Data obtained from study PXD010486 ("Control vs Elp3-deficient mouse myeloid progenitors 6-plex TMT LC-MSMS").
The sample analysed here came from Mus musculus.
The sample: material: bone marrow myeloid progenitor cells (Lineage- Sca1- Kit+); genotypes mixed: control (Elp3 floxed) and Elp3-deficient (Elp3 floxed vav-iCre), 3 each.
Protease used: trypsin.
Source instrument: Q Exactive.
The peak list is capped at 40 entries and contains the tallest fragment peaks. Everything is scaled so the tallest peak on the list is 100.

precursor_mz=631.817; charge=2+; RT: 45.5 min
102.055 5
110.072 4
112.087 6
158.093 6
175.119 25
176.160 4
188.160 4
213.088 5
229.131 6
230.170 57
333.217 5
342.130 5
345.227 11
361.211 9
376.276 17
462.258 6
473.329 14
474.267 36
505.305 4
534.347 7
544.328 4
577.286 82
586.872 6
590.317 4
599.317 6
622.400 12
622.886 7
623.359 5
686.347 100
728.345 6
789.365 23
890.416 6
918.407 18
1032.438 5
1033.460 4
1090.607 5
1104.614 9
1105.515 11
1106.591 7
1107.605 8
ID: (+229.16)-MTDPDEVAR (0.99)
Modified residues: a TMT 6/10/11-plex tag on the N-terminus
Explained intensity: 73%
Backbone bonds with an ion: 6 of 8
Identified fragments:
E immonium 102.055
R-NH3 immonium 112.087
y1-NH3 158.093
y1 175.119
DP internal 213.088
y2-NH3 229.131
intact tag 230.170
a1 333.217
PDE internal 342.130
y3 345.227
b1 361.211
b2 462.258
y4 474.267
b3 577.286
y6 686.347
b5 789.365
a6 890.416
b6 918.407